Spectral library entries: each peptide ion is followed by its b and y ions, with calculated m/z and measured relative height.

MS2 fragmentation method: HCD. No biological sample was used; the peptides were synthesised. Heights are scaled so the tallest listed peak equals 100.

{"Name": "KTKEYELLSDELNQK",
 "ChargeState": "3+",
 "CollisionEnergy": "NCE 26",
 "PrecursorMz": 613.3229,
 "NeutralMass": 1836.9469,
 "mz_values": [147.11, 195.11, 230.15, 275.17, 325.68, 358.24, 373.69, 389.21, 390.20, 417.20, 446.74, 473.75, 487.29, 502.30, 503.28, 530.29, 546.80, 604.31, 631.34, 650.35, 668.84, 725.38, 746.37, 779.39, 782.40, 804.91, 833.40, 846.43, 855.43, 892.48, 946.48, 1005.56, 1059.57, 1092.59, 1188.61, 1207.62, 1336.66],
 "intensity_values": [4, 1, 3, 4, 1, 2, 2, 16, 8, 10, 43, 11, 3, 15, 38, 3, 7, 11, 18, 4, 7, 3, 31, 14, 3, 1, 100, 3, 6, 32, 24, 6, 4, 1, 1, 1, 1],
 "ion": ["y1", "y3++", "b2", "y2", "b5++", "b3", "y6++", "y3", "b6++", "y7++", "b7++", "y8++", "b4", "y4", "b8++", "y9++", "b9++", "b10++", "y5", "b5", "b11++", "b12++", "y6", "b6", "b13++", "y13++", "y7", "b14++", "y14++", "b7", "y8", "b8", "y9", "b9", "y10", "b10", "b11"]}

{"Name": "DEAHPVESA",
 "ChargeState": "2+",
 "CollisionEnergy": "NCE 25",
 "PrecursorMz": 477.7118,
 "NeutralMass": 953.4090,
 "mz_values": [177.09, 245.08, 306.13, 316.11, 325.15, 389.67, 405.20, 420.20, 433.19, 453.17, 502.25, 550.23, 639.31, 649.29, 710.35, 778.34, 839.39, 865.37],
 "intensity_values": [97, 22, 5, 2, 2, 10, 1, 1, 13, 48, 10, 4, 2, 34, 13, 100, 1, 30],
 "ion": ["y2", "b2", "y3", "b3", "b6++", "b7++", "y4", "y8++", "b8++", "b4", "y5", "b5", "y6", "b6", "y7", "b7", "y8", "b8"]}

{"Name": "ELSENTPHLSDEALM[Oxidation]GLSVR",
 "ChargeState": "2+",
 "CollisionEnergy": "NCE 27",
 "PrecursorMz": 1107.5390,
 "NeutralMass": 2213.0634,
 "mz_values": [175.12, 531.32, 674.30, 678.36, 722.37, 770.89, 878.44, 908.41, 942.96, 986.48, 991.52, 1021.49, 1193.58, 1443.73, 1536.72, 1540.78, 1641.83],
 "intensity_values": [20, 17, 23, 18, 20, 86, 56, 100, 16, 72, 35, 23, 53, 23, 16, 100, 18],
 "ion": ["y1", "y5", "b6", "y6", "y13++", "y14++", "y16++", "b8", "y17++", "y18++", "y9", "b9", "y11", "y13", "b14", "y14", "y15"]}

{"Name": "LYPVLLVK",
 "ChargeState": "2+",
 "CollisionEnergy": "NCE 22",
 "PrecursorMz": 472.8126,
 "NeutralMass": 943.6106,
 "mz_values": [147.11, 246.18, 277.15, 334.74, 359.27, 374.21, 416.27, 472.35, 571.42, 586.36, 668.47, 699.44, 798.51, 831.53],
 "intensity_values": [1, 1, 25, 65, 1, 1, 3, 4, 2, 1, 100, 1, 1, 2],
 "ion": ["y1", "y2", "b2", "y6++", "y3", "b3", "y7++", "y4", "y5", "b5", "y6", "b6", "b7", "y7"]}

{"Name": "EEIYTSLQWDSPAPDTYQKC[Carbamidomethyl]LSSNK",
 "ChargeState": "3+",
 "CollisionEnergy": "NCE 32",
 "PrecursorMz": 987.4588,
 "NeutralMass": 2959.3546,
 "mz_values": [147.11, 259.09, 261.16, 348.19, 372.18, 435.22, 535.24, 548.30, 614.80, 636.29, 708.33, 720.84, 723.32, 756.36, 804.89, 836.43, 848.40, 905.92, 964.49, 998.96, 1062.99, 1119.53, 1127.55, 1163.04, 1213.57, 1228.60, 1295.10, 1343.63, 1352.60, 1440.68, 1511.72, 1608.77, 1695.80],
 "intensity_values": [7, 100, 13, 14, 29, 26, 4, 11, 5, 5, 22, 52, 4, 7, 26, 21, 29, 15, 12, 24, 9, 6, 8, 8, 8, 14, 8, 5, 5, 41, 6, 25, 9],
 "ion": ["y1", "b2", "y2", "y3", "b3", "y4", "b4", "y5", "y10++", "b5", "y6", "y12++", "b6", "y13++", "y14++", "y7", "y15++", "y16++", "y8", "y17++", "y18++", "y19++", "y9", "y20++", "y21++", "y10", "y22++", "y11", "b11", "y12", "y13", "y14", "y15"]}

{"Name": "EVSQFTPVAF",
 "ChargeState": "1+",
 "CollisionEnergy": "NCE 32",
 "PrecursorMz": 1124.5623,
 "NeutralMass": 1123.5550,
 "mz_values": [166.09, 229.12, 237.12, 316.15, 336.19, 433.24, 444.21, 534.29, 591.28, 692.33],
 "intensity_values": [11, 32, 33, 7, 8, 100, 22, 22, 29, 12],
 "ion": ["y1", "b2", "y2", "b3", "y3", "y4", "b4", "y5", "b5", "b6"]}

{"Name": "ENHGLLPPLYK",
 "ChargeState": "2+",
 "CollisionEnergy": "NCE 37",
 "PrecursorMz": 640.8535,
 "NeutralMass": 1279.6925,
 "mz_values": [147.11, 244.09, 310.18, 332.67, 381.15, 381.20, 422.27, 423.26, 429.73, 438.17, 519.31, 520.31, 551.26, 576.33, 617.37, 664.34, 730.45, 761.39, 843.53, 858.45, 900.56, 971.53, 1037.61],
 "intensity_values": [40, 1, 55, 1, 15, 21, 1, 6, 4, 24, 12, 24, 34, 1, 100, 39, 8, 5, 3, 1, 12, 2, 1],
 "ion": ["y1", "b2", "y2", "b6++", "b3", "b7++", "y7++", "y3", "b8++", "b4", "y9++", "y4", "b5", "y10++", "y5", "b6", "y6", "b7", "y7", "b8", "y8", "b9", "y9"]}

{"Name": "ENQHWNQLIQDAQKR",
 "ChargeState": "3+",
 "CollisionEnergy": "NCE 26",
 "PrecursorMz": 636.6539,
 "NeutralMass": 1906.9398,
 "mz_values": [175.12, 244.09, 251.66, 373.20, 429.74, 431.27, 469.20, 502.31, 509.21, 525.74, 582.28, 607.34, 617.34, 700.38, 745.40, 768.91, 809.33, 832.93, 858.48, 937.39, 1050.48, 1163.56],
 "intensity_values": [7, 7, 4, 9, 18, 5, 42, 9, 4, 31, 7, 7, 50, 18, 100, 35, 7, 5, 47, 30, 31, 7],
 "ion": ["y1", "b2", "y4++", "y6++", "y7++", "y3", "b7++", "y4", "b4", "b8++", "b9++", "y10++", "y5", "y11++", "y6", "y12++", "b6", "y13++", "y7", "b7", "b8", "b9"]}

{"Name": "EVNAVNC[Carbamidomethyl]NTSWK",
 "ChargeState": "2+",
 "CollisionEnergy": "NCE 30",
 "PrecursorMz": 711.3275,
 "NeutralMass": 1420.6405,
 "mz_values": [147.11, 229.12, 343.16, 414.20, 420.22, 513.27, 521.27, 635.31, 795.35, 909.39, 1008.46, 1079.49, 1193.54],
 "intensity_values": [20, 14, 22, 20, 5, 3, 5, 5, 22, 100, 50, 18, 28],
 "ion": ["y1", "b2", "b3", "b4", "y3", "b5", "y4", "y5", "y6", "y7", "y8", "y9", "y10"]}

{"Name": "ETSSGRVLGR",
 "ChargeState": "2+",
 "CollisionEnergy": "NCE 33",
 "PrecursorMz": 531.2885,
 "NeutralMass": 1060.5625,
 "mz_values": [175.12, 231.10, 232.14, 345.22, 372.73, 416.24, 444.29, 466.77, 618.28, 717.35, 830.44, 831.48, 887.46],
 "intensity_values": [51, 7, 17, 18, 4, 13, 25, 100, 7, 5, 6, 5, 25],
 "ion": ["y1", "b2", "y2", "y3", "y7++", "y8++", "y4", "y9++", "b6", "b7", "b8", "y8", "b9"]}